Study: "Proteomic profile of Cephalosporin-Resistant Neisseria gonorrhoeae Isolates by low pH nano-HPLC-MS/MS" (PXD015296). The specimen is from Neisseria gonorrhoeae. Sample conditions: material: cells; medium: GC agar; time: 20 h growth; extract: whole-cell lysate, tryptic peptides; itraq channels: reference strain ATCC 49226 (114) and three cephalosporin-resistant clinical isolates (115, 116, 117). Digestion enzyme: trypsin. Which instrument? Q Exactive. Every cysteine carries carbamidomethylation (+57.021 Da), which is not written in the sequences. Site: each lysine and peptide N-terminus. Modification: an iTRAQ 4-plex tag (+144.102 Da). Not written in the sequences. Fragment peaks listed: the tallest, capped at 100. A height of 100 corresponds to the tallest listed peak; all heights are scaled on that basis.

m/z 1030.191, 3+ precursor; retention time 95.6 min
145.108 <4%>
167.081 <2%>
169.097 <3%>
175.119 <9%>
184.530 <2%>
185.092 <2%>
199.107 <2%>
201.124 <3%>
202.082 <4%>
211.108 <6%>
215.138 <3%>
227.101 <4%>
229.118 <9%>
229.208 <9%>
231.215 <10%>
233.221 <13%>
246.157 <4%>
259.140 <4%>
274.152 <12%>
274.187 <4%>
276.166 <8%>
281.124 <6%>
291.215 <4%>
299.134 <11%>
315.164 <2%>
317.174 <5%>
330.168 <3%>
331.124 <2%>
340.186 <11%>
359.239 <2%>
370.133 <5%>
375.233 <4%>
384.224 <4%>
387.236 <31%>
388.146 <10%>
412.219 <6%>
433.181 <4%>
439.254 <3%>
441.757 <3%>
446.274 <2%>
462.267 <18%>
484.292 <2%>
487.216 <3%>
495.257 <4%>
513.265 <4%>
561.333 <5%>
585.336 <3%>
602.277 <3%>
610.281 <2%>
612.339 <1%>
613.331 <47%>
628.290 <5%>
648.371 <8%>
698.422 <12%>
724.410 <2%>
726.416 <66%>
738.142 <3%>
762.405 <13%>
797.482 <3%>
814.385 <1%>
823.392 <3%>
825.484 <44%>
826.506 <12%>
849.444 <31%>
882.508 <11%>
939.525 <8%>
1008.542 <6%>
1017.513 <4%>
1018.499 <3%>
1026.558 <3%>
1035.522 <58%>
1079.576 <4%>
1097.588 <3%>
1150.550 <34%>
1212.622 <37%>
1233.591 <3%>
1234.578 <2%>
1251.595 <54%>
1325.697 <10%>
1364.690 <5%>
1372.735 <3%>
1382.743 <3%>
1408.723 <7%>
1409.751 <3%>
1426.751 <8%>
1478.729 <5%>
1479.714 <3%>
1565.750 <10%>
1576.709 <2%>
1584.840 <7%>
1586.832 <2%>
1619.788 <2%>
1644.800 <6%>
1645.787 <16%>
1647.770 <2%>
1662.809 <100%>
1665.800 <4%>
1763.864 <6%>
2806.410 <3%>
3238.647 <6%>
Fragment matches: 145.108 is cleaved tag; 167.081 is internal PS-H2O; 175.119 is y(1); 185.092 is internal PS; 199.107 is internal TP; 201.124 is internal VT; 202.082 is internal SN; 215.138 is internal LT; 227.101 is internal PE; 229.118 is internal DL; 246.157 is a(1); 259.140 is y(2)-NH3; 274.152 is b(1); 276.166 is y(2); 281.124 is internal PSN-H2O; 299.134 is internal PSN; 315.164 is internal SNL; 330.168 is internal DLT; 331.124 is internal GSAD; 340.186 is internal LPE; 359.239 is a(2); 375.233 is y(3); 387.236 is b(2); 412.219 is internal PSNL; 439.254 is internal PELV; 462.267 is y(4); 484.292 is b(3); 513.265 is internal PSNLT; 561.333 is y(5); 585.336 is a(4); 613.331 is b(4); 628.290 is internal PSNLTD; 648.371 is y(6); 698.422 is a(5); 726.416 is b(5); 762.405 is y(7); 823.392 is y(15)-NH3^2+; 825.484 is b(6); 849.444 is y(8); 882.508 is b(7); 939.525 is b(8); 1008.542 is b(9)-H2O; 1017.513 is y(9)-H2O; 1018.499 is y(9)-NH3; 1026.558 is b(9); 1035.522 is y(9); 1079.576 is b(10)-H2O; 1097.588 is b(10); 1150.550 is y(10); 1212.622 is b(11); 1233.591 is y(11)-H2O; 1234.578 is y(11)-NH3; 1251.595 is y(11); 1325.697 is b(12); 1364.690 is y(12); 1426.751 is b(13); 1478.729 is y(13); 1565.750 is y(14); 1644.800 is y(15)-H2O; 1645.787 is y(15)-NH3; 1662.809 is y(15); 1763.864 is y(16)
Candidates, best first:
1) ELPELVGGSADLTPSNLTDWSNSVSVTR, confident
Modified residues: only the fixed ones | Calculated monoisotopic mass: 3087.5482 Da | Matched intensity: 83% | Bond coverage: 27 of 27 | Neutral mass: 3087.551 Da | Order not shown by the fragments: none